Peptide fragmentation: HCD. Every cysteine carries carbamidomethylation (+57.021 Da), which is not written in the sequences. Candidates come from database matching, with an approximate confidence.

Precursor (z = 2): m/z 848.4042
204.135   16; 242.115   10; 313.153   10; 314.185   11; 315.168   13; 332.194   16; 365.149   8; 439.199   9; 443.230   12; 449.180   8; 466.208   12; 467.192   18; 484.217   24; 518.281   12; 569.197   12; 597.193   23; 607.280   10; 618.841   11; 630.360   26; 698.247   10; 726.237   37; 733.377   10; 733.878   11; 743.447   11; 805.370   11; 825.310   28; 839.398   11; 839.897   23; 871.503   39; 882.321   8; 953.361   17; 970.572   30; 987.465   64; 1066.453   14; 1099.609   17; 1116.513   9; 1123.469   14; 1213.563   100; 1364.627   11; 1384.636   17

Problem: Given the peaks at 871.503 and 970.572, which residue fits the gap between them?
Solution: The residue matching the gap of 99.069 is valine (V), residue mass 99.068.

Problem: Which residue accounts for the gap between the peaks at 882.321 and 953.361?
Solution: Observed difference: 71.040. Matching residue: alanine (A). Residue mass: 71.037.

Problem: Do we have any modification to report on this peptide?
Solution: The answer is no.

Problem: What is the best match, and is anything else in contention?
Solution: DDNDHEVGALGLQQGK (99%)

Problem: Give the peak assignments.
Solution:
871.50 → y9
726.24 → b6
970.57 → y10
825.31 → b7
630.36 → y6
839.90 → precursor-NH3²⁺
597.19 → b5
953.36 → b9
1099.61 → y11
204.14 → y2
332.19 → y3
1066.45 → b10
1123.47 → b11
315.17 → y3-NH3
443.23 → y4-NH3
569.20 → a5
618.84 → y12²⁺
1364.63 → b13
314.19 → y3-H2O
743.45 → y7
839.40 → precursor-H2O²⁺
733.88 → y14²⁺ M+1
733.38 → y14²⁺
882.32 → b8

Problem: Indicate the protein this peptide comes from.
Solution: Myosin light chain kinase 3 (MYLK3, Q32MK0), residues 434 to 449.

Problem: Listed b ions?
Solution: b5, b6, b7, b8, b9, b10, b11 and b13.

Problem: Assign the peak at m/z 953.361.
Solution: That peak, m/z 953.361, is b9: the first 9 residues (DDNDHEVGA), charge 1+.

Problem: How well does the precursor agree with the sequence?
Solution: Taking 848.4003 as the calculated m/z, the error equals +4.6 ppm.